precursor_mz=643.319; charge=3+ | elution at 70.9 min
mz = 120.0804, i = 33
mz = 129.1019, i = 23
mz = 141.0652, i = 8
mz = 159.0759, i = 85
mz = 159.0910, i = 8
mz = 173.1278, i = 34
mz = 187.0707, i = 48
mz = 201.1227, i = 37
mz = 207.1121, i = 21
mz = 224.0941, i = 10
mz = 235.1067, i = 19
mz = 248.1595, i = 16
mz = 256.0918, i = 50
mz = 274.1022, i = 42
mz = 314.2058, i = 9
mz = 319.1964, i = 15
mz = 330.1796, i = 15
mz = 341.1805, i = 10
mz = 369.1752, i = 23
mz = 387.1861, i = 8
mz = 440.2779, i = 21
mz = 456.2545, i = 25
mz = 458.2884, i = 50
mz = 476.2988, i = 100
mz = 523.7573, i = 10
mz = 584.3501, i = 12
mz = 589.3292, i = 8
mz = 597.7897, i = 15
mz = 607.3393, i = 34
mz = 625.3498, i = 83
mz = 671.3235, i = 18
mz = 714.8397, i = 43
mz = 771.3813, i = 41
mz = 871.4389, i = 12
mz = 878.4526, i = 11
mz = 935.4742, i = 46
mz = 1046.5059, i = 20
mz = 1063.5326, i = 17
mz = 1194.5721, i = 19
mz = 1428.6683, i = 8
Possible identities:
  DASLLSFMQGYMKHATK [99%]
Molecular formula: C85H134N22O25S2
Calculated mass: 1926.9332 Da
Backbone bonds with an ion: 13 of 16
Protein: Apolipoprotein C-III (APOC3, P02656)
Position in protein: 25-41
Organism: Homo sapiens
Residues the ladder does not order: D1-A2, Y11-M12, T16-K17
What each peak is: 120.0804 Imm-F, 129.1019 y1-H2O, 159.0759 a2, 173.1278 SL-CO internal, 187.0707 b2, 201.1227 SL internal, 207.1121 SF-CO internal, 235.1067 SF internal, 248.1595 y2, 256.0918 b3-H2O, 274.1022 b3, 314.2058 SLL internal, 319.1964 y3, 369.1752 b4-H2O, 387.1861 b4, 456.2545 y4, 523.7573 y9-NH3++, 584.3501 y5, 597.7897 y10++, 671.3235 y11++, 714.8397 y12++, 771.3813 y13++, 871.4389 y15++, 878.4526 y7, 935.4742 y8, 1046.5059 y9-NH3, 1063.5326 y9, 1194.5721 y10, 1428.6683 y12

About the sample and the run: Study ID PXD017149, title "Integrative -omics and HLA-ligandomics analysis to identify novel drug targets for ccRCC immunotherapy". Sample origin: Homo sapiens. Conditions of this sample: material: tumor tissue; clinical group: clear cell renal cell carcinoma; extract: HLA class II peptides (Tü39 and L243 immunoprecipitation). No digest: the peptides were measured without adding a protease. Note that the data were acquired on LTQ Orbitrap with HCD fragmentation.